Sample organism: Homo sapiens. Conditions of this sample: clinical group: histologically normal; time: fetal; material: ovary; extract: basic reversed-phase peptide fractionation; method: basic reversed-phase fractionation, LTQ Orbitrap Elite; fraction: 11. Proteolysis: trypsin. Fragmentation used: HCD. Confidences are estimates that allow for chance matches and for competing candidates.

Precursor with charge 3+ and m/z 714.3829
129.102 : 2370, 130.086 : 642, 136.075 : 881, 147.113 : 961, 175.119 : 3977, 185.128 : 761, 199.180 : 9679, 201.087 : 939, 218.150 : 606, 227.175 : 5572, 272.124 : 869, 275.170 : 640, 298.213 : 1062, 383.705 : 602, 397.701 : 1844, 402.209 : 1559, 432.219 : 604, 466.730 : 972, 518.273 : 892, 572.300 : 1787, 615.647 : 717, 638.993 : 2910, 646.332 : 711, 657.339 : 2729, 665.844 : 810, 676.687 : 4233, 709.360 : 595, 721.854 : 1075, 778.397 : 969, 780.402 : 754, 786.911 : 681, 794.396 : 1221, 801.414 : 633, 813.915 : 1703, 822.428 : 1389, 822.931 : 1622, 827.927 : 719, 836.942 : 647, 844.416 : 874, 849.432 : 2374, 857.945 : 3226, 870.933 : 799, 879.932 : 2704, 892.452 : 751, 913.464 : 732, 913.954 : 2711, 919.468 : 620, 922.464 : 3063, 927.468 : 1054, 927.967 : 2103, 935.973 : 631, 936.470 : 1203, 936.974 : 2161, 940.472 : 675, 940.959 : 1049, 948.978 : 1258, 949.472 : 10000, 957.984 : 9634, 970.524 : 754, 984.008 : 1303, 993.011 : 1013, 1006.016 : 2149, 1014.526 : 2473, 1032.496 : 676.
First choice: LLAEAALELREENTRQER
Confidence: 99%
PTMs: none
Share of listed intensity explained: 68%
Cleavages seen: 11 of 17
Protein's organism: Homo sapiens
Fragment assignments: 175.119 = y1, 185.128 = int(LA), 199.180 = a2, 201.087 = int(AE), 227.175 = b2, 272.124 = int(AEA), 298.213 = b3, 402.209 = y6²⁺, 432.219 = y3, 466.730 = y7²⁺, 638.993 = y16³⁺, 665.844 = y10²⁺, 676.687 = y17³⁺, 721.854 = y11-NH3²⁺, 778.397 = y12-NH3²⁺, 786.911 = y12²⁺, 813.915 = y13-NH3²⁺, 822.428 = y13²⁺, 822.931 = y13²⁺ iso1, 849.432 = y14-NH3²⁺, 857.945 = y14²⁺, 913.464 = y15-H2O²⁺, 913.954 = y15-NH3²⁺, 922.464 = y15²⁺, 948.978 = y16-H2O²⁺, 949.472 = y16-NH3²⁺, 957.984 = y16²⁺, 984.008 = b17²⁺, 1006.016 = y17-NH3²⁺, 1014.526 = y17²⁺